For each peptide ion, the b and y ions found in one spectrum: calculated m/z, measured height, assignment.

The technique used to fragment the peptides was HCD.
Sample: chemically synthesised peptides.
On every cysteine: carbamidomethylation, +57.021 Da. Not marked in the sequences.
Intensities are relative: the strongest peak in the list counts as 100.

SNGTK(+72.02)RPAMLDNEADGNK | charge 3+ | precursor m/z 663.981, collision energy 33
131.081	3	y2++
147.113	26	y1
202.082	60	b2
259.104	10	b3
261.156	14	y2
318.177	58	y3
433.204	29	y4
442.733	6	b8++
504.241	37	y5
633.284	16	y6
715.838	25	y13++
747.327	41	y7
815.896	30	y14++
862.354	61	y8
866.420	33	y15++
884.458	19	b8
894.931	100	y16++
922.416	33	b17++
975.438	26	y9
1015.499	15	b9
1106.478	10	y10
1243.610	6	b11
1274.568	15	y12

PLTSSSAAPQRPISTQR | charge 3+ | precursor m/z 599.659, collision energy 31
175.119	20	y1
211.144	100	b2
303.178	3	y2
312.192	31	b3
351.201	1	y6++
399.224	5	b4
404.225	2	y3
429.251	2	y7++
486.256	4	b5
491.257	1	y4
493.281	1	y8++
541.807	9	y9++
548.791	1	b11++
573.288	3	b6
577.325	9	y10++
604.341	1	y5
612.844	9	y11++
656.360	20	y12++
699.876	18	y13++
701.394	13	y6
715.362	2	b8
743.392	32	y14++
793.916	92	y15++
850.458	12	y16++

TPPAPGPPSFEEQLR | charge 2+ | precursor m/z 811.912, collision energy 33
175.119	90	y1
199.108	71	b2
296.160	47	b3
367.198	50	b4
503.254	14	y8++
545.304	10	y4
551.780	29	y9++
628.817	27	y11++
761.388	13	y14++
1005.500	16	y8
1102.553	33	y9
1159.574	20	y10
1256.627	100	y11
1424.717	35	y13

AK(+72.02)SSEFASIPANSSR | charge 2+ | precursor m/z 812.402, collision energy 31
175.119	12	y1
262.151	7	y2
272.160	40	b2
349.183	4	y3
359.193	28	b3
397.190	1	b7++
446.225	1	b4
463.226	1	y4
497.248	3	b9++
534.263	6	y5
575.267	6	b5
581.293	1	b11++
631.316	100	y6
638.314	1	b12++
722.336	7	b6
725.346	2	b14++
744.400	15	y7
793.373	2	b7
831.432	28	y8
880.405	1	b8
902.469	34	y9
993.489	2	b9
1049.537	23	y10
1178.580	9	y11
1265.612	12	y12
1352.644	18	y13

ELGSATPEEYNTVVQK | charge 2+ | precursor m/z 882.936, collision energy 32
147.113	56	y1
243.134	39	b2
275.171	38	y2
300.155	24	b3
374.240	42	y3
387.187	23	b4
458.225	17	b5
559.272	26	b6
574.356	37	y5
603.804	40	y10++
656.325	24	b7
688.399	8	y6
785.368	7	b8
818.415	6	y15++
851.462	13	y7
980.505	2	y8
1109.547	2	y9
1191.516	6	b11
1206.600	100	y10

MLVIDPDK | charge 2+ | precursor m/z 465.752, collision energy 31
147.113	30	y1
245.132	53	b2
262.140	10	y2
294.155	2	y5++
343.690	2	y6++
359.193	100	y3
474.219	22	y4
572.311	2	b5
587.304	25	y5
686.372	82	y6
784.391	3	b7
799.456	23	y7

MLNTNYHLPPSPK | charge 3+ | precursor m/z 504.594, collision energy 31
147.113	100	y1
244.166	62	y2
245.132	16	b2
331.198	2	y3
359.175	9	b3
388.227	8	y7++
469.758	1	y8++
525.303	43	y5
526.780	3	y9++
577.304	5	y10++
591.292	2	b10++
634.325	9	y11++
638.387	6	y6
690.867	5	y12++
775.446	5	y7
938.509	7	y8